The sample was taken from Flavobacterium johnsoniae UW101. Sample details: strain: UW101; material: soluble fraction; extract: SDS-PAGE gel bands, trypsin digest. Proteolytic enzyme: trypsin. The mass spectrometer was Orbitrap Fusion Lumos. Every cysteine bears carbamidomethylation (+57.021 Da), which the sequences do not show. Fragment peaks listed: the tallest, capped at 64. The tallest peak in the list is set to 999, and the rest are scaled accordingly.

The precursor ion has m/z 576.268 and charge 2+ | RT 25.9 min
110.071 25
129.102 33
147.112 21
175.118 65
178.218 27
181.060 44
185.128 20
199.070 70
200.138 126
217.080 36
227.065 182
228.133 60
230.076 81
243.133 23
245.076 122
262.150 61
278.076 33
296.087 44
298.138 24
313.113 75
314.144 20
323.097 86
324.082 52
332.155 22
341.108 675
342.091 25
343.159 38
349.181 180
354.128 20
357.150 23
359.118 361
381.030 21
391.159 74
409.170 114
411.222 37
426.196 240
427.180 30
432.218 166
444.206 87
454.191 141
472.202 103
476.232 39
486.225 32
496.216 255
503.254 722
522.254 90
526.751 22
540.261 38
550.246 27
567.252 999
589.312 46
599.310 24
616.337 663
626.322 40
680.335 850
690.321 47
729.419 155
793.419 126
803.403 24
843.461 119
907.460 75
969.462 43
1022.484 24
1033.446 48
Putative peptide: EDNLLAM[+15.9949]SSR (confident)
Modifications: oxidation on M7
Chemical formula: C45H78N14O19S
Source protein: Pantothenate synthetase (panC, A5FLR0)
Organism: Flavobacterium johnsoniae
Precursor neutral mass: 1150.521 Da
Residues whose order the peaks leave open: none
Ion assignments: 175.118: y1; 185.128: int LA; 200.138: int NL-CO; 217.080: a2; 227.065: b2-H2O; 228.133: int NL; 230.076: int DN; 245.076: b2; 262.150: y2; 332.155: y3-NH3; 341.108: b3-H2O; 342.091: b3-NH3; 343.159: int DNL; 349.181: y3; 359.118: b3; 432.218: y4-CH4SO; 444.206: a4; 454.191: b4-H2O; 472.202: b4; 496.216: y4; 503.254: y5-CH4SO; 567.252: y5; 616.337: y6-CH4SO; 680.335: y6; 729.419: y7-CH4SO; 793.419: y7; 843.461: y8-CH4SO; 907.460: y8; 1022.484: y9